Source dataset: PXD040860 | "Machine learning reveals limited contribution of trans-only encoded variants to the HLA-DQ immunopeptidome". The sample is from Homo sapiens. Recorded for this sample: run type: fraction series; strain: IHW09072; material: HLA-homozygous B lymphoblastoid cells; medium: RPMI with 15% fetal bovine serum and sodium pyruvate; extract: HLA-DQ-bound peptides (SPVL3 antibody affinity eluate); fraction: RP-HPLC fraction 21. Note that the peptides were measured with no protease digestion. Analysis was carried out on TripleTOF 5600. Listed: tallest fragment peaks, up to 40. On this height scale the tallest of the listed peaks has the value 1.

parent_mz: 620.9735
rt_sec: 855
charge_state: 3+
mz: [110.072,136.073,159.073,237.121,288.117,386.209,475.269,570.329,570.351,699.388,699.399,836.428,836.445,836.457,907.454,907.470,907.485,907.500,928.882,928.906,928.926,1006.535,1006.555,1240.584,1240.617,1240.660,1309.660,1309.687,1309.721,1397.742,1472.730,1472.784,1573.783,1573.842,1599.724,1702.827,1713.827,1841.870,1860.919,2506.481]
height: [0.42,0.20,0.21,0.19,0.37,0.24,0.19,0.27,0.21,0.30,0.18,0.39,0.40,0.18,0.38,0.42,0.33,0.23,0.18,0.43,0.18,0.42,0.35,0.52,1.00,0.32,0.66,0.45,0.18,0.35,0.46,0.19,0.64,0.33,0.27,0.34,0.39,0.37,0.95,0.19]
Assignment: TGETYTCVVAHEALPNR (confidence 0.99)
PTMs: none
Molecular formula: C79H125N23O27S
Precursor mass error: +8.1 ppm
Matched intensity: 36%
Bonds covered: 10 of 16
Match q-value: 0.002
From protein: Immunoglobulin heavy constant mu (IGHM, P01871)
Protein positions: 407-423
Organism: Homo sapiens
Order not fixed by the main ion series: T1-G2, T6-V8, A13-L14, P15-R17
Labelled peaks:
* 1309.660 = y12
* 1573.783 = y14
* 1472.730 = y13
* 110.072 = immonium H
* 1006.535 = y9
* 907.470 = y8
* 836.445 = y7
* 288.117 = b3
* 1702.827 = y15
* 699.388 = y6
* 570.329 = y5
* 386.209 = y3
* 136.073 = immonium Y